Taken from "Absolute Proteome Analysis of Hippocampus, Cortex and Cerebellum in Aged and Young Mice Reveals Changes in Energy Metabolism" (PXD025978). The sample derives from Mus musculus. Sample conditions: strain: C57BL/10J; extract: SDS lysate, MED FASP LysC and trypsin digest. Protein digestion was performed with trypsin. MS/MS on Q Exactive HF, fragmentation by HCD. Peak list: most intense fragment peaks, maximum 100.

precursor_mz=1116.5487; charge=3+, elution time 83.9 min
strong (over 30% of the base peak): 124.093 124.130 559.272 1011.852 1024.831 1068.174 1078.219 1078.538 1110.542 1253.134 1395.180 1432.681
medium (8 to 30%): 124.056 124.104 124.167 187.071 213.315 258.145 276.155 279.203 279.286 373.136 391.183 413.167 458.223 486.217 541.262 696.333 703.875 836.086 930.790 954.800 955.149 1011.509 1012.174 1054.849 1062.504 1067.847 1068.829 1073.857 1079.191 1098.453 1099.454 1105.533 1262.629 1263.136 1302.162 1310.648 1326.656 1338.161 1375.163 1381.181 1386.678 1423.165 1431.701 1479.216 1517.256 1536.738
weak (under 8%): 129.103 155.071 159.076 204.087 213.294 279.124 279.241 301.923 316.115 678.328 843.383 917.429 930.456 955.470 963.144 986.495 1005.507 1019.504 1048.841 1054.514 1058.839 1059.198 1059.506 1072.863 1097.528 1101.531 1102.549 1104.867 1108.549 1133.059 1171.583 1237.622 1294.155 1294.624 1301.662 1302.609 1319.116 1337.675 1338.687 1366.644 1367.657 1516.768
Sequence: DAEGILEDLQSYRGAGHEIREAIQHPADEK, 90%
Formula: C142H223N43O51
Precursor mass error: +1.9 ppm
Explained intensity: 46%
Bond coverage: 13 of 29
Source protein: CYFIP-related Rac1 interactor B (Cyrib, Q921M7)
Position in protein: 45-74
Taxon: Mus musculus
Measured neutral mass: 3346.624 Da
Order not shown by the fragments: D1-A2, L9-E18, I19-I23, P26-A27, E29-K30
Annotated peaks: 129.103: y1-H2O | 159.076: a2 | 187.071: b2 | 258.145: y2-H2O | 276.155: y2 | 316.115: b3 | 373.136: b4 | 391.183: y3 | 413.167: int. PADE | 458.223: a5 | 486.217: b5 | 541.262: y5-H2O | 559.272: y5 | 678.328: y6-H2O | 696.333: y6 | 703.875: y12^2 | 843.383: b8 | 1011.509: y27^3 | 1011.852: y27^3 13C | 1097.528: b20-NH3^2 | 1110.542: parent-H2O^3 | 1253.134: y22^2 | 1262.629: b23^2 | 1263.136: b23^2 13C | 1301.662: y23-H2O^2 | 1302.162: y23-H2O^2 13C | 1310.648: y23^2 | 1326.656: b24^2 | 1366.644: y24-NH3^2 | 1375.163: y24^2 | 1386.678: b25-NH3^2 | 1395.180: b25^2 | 1431.701: y25^2 | 1479.216: b27^2 | 1516.768: y27^2 | 1536.738: b28^2